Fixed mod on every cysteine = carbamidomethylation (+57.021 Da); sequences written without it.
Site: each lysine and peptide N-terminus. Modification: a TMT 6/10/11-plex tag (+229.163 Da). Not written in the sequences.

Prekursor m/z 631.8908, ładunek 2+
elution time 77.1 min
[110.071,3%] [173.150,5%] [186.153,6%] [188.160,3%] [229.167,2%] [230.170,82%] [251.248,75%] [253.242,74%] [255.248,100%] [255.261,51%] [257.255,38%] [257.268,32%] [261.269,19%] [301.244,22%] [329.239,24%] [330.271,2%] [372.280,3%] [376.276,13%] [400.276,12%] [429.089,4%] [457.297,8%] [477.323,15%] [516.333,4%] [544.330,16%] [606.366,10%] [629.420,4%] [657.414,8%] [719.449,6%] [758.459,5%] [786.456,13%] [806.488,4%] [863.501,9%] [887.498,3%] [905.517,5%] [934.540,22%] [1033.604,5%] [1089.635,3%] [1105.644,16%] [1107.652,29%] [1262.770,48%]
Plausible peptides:
  VAGSLETK - very strong, 99%
Molecular formula: C50[13C]8H101N11[15N]2O17
Mass error: +1.8 ppm
Explained intensity: 41%
Bonds covered: 7 of 7
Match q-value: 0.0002
Neutral mass: 1261.767 Da
Order not fixed by the main ion series: none
Peaks accounted for: intact tag = 230.170, a(1) = 301.244, b(1) = 329.239, a(2) = 372.280, y(1) = 376.276, b(2) = 400.276, b(3) = 457.297, y(2) = 477.323, a(4) = 516.333, b(4) = 544.330, y(3) = 606.366, a(5) = 629.420, b(5) = 657.414, y(4) = 719.449, a(6) = 758.459, b(6) = 786.456, y(5) = 806.488, y(6) = 863.501, b(7) = 887.498, y(7) = 934.540, precursor = 1262.770

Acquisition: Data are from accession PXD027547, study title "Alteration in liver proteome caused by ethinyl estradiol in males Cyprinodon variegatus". Sample organism: Cyprinodon variegatus. The sample: run type: fraction series; material: liver; sex: male; TMT mix: 5 ethinyl estradiol 100 ng/L pools and 5 solvent control (DMSO) pools; time: 7 days exposure. The digestion used trypsin. Instrument of acquisition: LTQ Orbitrap Elite.